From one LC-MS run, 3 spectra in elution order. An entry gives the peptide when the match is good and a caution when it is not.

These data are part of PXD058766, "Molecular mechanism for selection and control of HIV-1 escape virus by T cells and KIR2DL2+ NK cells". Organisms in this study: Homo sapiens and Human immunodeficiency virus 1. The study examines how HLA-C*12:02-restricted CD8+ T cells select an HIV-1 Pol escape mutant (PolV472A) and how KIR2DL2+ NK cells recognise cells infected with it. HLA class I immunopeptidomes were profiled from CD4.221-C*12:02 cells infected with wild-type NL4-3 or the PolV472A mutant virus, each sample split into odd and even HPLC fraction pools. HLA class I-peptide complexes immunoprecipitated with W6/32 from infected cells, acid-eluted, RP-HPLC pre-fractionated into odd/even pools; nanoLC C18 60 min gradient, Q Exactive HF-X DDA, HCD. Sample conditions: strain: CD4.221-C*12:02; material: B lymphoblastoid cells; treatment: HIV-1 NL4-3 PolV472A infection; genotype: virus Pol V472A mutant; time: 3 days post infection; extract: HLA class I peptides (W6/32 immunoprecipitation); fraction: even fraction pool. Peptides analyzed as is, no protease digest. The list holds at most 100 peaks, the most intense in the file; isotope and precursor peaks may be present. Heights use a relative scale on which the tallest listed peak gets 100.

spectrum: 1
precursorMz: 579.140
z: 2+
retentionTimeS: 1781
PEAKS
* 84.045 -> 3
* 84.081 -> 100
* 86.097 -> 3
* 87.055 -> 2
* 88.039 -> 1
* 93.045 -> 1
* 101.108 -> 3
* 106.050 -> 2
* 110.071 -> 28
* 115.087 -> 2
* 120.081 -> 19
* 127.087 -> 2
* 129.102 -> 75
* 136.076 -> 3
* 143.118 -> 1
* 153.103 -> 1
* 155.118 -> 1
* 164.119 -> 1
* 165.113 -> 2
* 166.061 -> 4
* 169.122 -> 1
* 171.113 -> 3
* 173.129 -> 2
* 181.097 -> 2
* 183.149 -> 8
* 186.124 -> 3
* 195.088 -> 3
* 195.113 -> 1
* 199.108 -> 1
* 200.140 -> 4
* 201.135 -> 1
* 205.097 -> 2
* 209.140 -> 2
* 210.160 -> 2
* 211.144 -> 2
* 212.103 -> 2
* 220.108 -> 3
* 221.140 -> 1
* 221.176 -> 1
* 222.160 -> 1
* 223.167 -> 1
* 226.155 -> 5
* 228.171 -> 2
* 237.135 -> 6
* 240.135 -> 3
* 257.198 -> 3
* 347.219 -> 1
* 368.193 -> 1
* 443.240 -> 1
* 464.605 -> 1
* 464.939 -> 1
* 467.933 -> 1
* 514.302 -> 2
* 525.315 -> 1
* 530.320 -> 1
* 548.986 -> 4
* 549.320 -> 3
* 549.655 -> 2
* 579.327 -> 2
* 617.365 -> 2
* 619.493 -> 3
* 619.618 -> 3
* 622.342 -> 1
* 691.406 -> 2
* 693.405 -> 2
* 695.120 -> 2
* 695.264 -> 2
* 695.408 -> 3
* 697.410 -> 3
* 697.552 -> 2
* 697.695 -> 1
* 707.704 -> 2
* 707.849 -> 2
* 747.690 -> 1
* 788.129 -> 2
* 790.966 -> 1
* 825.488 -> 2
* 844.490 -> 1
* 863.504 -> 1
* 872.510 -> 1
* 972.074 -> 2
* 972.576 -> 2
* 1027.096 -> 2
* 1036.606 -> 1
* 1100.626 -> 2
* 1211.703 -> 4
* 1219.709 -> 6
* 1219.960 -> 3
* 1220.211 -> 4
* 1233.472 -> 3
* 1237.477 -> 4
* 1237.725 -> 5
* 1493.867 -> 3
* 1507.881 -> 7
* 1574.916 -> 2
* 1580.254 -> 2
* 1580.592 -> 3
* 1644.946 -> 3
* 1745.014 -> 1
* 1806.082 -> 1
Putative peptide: no confident match

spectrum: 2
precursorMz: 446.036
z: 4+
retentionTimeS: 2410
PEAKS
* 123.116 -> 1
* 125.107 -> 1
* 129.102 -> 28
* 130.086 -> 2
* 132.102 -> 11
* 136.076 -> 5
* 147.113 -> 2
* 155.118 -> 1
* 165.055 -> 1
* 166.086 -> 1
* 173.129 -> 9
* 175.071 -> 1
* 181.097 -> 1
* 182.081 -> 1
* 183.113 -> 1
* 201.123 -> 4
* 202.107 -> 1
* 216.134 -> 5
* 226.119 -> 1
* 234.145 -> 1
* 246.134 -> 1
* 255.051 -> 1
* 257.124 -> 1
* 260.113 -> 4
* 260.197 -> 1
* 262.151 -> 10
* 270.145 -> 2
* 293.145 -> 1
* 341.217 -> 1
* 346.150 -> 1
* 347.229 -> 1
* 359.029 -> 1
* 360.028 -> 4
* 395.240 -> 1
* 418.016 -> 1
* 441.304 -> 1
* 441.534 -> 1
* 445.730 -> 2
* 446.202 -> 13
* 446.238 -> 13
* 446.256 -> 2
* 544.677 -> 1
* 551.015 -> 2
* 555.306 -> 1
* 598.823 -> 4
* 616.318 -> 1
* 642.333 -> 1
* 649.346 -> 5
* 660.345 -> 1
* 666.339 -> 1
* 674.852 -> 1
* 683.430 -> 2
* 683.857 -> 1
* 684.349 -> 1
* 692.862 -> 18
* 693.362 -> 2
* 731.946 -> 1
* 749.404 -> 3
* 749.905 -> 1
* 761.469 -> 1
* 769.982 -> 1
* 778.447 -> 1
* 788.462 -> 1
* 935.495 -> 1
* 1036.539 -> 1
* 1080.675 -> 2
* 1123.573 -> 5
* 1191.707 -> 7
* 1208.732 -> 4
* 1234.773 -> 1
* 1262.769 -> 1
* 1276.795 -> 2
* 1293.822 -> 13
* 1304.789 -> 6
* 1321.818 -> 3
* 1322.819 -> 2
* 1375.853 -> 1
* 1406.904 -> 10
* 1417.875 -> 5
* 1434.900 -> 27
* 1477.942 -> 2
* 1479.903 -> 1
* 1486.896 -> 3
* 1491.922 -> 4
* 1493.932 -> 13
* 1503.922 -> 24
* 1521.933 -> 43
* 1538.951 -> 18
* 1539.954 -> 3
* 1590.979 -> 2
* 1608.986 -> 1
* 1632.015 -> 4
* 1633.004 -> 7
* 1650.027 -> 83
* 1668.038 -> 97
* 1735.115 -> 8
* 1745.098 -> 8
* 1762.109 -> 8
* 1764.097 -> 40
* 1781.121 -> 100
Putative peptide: RKRIEAIRGQILSKL
How sure: probable, 95%
Backbone bonds with an ion: 8 of 14
Labelled peaks: 132.102: y(1), 260.197: y(2), 347.229: y(3), 441.304: b(3), 683.430: b(5), 1080.675: b(9), 1208.732: b(10), 1321.818: b(11), 1434.900: b(12), 1521.933: b(13), 761.469: b(13) 2+, 1650.027: b(14), 1479.903: y(13)-NH3, 1191.707: b(10)-NH3, 1304.789: b(11)-NH3, 1417.875: b(12)-NH3, 1503.922: b(13)-H2O, 1632.015: b(14)-H2O, 1633.004: b(14)-NH3, 1293.822: a(11), 1406.904: a(12), 1493.932: a(13), 441.534: parent-H2O 4+, 1781.121: parent, 1322.819: b(11) 13C

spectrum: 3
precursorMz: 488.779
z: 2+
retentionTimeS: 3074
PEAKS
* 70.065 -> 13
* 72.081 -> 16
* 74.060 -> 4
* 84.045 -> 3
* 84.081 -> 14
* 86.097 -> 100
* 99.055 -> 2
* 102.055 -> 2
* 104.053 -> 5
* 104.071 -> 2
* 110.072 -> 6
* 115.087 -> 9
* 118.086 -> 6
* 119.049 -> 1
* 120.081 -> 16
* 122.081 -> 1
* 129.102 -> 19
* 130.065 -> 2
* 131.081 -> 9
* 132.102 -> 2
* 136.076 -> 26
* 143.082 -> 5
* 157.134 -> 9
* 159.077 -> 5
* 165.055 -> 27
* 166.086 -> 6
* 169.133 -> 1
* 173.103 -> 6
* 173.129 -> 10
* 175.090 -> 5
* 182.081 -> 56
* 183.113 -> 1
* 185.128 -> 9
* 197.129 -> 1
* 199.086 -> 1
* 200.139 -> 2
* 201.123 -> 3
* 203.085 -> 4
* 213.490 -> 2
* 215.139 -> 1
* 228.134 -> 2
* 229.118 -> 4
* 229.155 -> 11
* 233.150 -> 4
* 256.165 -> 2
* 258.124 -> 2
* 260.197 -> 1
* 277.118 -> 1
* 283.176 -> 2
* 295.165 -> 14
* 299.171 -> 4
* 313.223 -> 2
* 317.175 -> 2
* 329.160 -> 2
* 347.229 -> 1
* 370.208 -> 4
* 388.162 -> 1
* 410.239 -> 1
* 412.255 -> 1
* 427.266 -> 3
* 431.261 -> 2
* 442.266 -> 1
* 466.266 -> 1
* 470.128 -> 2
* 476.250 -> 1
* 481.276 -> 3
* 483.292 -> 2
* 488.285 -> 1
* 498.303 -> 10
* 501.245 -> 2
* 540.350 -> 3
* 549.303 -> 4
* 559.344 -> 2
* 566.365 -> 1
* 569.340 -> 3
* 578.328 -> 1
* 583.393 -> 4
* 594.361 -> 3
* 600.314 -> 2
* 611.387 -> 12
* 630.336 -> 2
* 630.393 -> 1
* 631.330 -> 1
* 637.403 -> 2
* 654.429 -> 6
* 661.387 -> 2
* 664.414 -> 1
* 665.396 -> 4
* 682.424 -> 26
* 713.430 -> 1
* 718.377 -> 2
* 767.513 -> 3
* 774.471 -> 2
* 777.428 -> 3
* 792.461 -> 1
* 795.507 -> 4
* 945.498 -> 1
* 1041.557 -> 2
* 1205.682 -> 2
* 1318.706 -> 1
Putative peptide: MAINSISKL
How sure: probable, 95%
Backbone bonds with an ion: 5 of 8
Protein's organism: Homo sapiens
Labelled peaks: 132.102: y(1), 260.197: y(2), 347.229: y(3), 661.387: y(6), 774.471: y(7), 203.085: b(2), 175.090: a(2), 299.171: int AIN, 84.081: imm. K-NH3, 86.097: imm. L/I, 104.053: imm. M